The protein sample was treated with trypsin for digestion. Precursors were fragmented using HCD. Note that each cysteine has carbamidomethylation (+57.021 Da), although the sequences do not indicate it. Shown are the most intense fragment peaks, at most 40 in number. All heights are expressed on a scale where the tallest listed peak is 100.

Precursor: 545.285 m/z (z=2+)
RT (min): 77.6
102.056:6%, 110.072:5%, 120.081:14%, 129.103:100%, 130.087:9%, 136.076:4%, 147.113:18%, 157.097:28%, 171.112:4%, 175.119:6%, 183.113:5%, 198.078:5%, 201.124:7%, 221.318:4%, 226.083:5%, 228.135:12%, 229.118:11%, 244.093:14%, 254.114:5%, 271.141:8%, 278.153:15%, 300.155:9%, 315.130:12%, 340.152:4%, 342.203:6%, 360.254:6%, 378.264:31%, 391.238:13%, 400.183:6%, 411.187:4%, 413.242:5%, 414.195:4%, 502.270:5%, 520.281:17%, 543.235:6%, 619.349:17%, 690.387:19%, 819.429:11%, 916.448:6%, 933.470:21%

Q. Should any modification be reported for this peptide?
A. Yes, it is modified: carbamylation on the N-terminus.

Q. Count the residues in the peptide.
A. 9 residues in total.

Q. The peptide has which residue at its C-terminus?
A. K, that is, lysine.

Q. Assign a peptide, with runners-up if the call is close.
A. (+43.01)-INEAVELMK (confident)

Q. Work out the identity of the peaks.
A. 102.056 -> imm. E; 129.103 -> a1; 130.087 -> y1-NH3; 147.113 -> y1; 157.097 -> b1; 171.112 -> int. AV; 201.124 -> int. VE-CO; 226.083 -> int. NE-H2O; 229.118 -> int. VE; 244.093 -> int. NE; 254.114 -> b2-NH3; 271.141 -> b2; 278.153 -> y2; 300.155 -> int. EAV; 315.130 -> int. NEA; 342.203 -> int. VEL; 391.238 -> y3; 400.183 -> b3; 413.242 -> int. AVEL; 502.270 -> y4-H2O; 520.281 -> y4; 619.349 -> y5; 690.387 -> y6; 819.429 -> y7; 916.448 -> y8-NH3; 933.470 -> y8